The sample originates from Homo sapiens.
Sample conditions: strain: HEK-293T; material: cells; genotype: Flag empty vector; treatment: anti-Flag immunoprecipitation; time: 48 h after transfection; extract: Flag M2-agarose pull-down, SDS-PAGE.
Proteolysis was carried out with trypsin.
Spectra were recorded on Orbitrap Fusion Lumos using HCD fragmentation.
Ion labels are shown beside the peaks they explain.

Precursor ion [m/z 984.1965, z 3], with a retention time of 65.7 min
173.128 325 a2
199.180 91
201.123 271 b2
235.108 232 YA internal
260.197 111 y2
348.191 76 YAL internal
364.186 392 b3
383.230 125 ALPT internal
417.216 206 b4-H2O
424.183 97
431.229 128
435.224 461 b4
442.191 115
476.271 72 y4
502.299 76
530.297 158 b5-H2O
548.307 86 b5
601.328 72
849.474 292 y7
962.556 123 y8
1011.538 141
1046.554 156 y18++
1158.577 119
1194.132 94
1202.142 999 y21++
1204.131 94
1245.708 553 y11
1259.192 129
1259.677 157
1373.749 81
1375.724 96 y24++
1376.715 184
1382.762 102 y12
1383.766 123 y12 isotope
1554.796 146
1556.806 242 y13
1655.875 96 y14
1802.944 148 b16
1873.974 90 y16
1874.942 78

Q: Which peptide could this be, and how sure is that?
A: TVYALPTIAFAFVC(+71.04)HPSVLPIYSELK
Est. probability: 0.90